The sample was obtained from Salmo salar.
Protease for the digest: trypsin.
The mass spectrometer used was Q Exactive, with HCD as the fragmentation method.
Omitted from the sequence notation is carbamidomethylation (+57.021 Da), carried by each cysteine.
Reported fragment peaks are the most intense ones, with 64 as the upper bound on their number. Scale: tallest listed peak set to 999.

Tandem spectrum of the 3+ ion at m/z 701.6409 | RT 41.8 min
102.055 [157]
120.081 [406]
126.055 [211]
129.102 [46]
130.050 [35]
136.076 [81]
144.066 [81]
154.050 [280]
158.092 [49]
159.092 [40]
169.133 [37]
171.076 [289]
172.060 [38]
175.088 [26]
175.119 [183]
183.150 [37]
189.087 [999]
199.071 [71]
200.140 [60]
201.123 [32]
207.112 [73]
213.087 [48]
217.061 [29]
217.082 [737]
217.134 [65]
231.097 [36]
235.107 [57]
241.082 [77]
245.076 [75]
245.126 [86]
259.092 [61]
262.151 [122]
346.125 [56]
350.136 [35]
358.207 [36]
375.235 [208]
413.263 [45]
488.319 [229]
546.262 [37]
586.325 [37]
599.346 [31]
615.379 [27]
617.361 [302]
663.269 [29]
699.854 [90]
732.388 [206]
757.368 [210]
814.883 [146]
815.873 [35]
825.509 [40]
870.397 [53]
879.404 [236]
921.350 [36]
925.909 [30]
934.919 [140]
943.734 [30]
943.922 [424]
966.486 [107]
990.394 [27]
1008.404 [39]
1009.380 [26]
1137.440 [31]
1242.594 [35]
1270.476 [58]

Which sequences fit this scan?
SEEEDDRFESFDEIISR
Est. probability: 0.99

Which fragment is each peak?
imm. E (102.055), imm. F (120.081), y(1)-NH3 (158.092), y(1) (175.119), a(2) (189.087), b(2)-H2O (199.071), internal IS (201.123), internal SF-CO (207.112), b(2) (217.082), internal EE-CO (231.097), internal SF (235.107), internal EE-H2O (241.082), internal ED (245.076), y(2)-NH3 (245.126), internal EE (259.092), y(2) (262.151), b(3) (346.125), internal SFD (350.136), y(3)-NH3 (358.207), y(3) (375.235), y(4) (488.319), y(5)-H2O (599.346), y(5) (617.361), y(11) 2+ (699.854), y(6) (732.388), y(12) 2+ (757.368), y(13) 2+ (814.883), y(14)-H2O 2+ (870.397), y(14) 2+ (879.404), y(15)-H2O 2+ (934.919), y(15) 2+ (943.922), y(8) (966.486), b(9) (1137.440), y(10) (1242.594)

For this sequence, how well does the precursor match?
The m/z should be 701.6432 in theory, so the error is -3.2 ppm.

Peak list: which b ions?
b2, b3 and b9.